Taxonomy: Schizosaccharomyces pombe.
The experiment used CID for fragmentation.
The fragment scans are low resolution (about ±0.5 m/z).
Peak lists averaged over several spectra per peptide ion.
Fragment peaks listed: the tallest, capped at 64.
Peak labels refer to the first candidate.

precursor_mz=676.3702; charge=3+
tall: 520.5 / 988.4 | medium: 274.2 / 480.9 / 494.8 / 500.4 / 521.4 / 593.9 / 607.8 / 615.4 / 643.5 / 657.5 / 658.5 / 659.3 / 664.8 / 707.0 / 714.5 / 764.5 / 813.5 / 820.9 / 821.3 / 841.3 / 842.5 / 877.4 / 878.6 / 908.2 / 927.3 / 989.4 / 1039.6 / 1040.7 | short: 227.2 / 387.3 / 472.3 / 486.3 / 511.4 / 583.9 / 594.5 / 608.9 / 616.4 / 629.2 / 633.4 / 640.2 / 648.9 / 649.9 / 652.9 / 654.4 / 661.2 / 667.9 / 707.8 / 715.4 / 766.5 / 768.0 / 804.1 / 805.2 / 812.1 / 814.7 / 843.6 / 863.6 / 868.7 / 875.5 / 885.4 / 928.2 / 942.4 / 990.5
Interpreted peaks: 520.5 (y9(2+)), 988.4 (b8), 657.5 (b11(2+)), 1039.6 (y9), 877.4 (b15(2+)), 714.5 (y6), 615.4 (y5), 989.4 (b8+i), 593.9 (y10(2+)), 820.9 (b14(2+)), 841.3 (b7), 813.5 (y7), 908.2 (y15(2+)), 1040.7 (y9+i), 707.0 (b12(2+)), 607.8 (b10(2+)), 643.5 (y11(2+) or y16(3+)), 927.3 (b16(2+)), 764.5 (b13(2+)), 274.2 (y2), 494.8 (b8(2+)), 500.4 (y4), 387.3 (y3), 616.4 (y5+i), 715.4 (y6+i), 942.4 (y8), 511.4 (y9-H2O(2+))
Plausible peptides: {"VLYDHNVFPEVVDLLVR": "almost certain"}
Elemental formula: C95H147N23O26
Calculated monoisotopic mass: 2026.0888 Da
Matched intensity: 63%
Source protein: Pof6 interactor protein 1 (sip1, O42998)
Residues: 1547-1563
Species: Schizosaccharomyces pombe
Stretches of unproven order: V1-L2, Y3-V7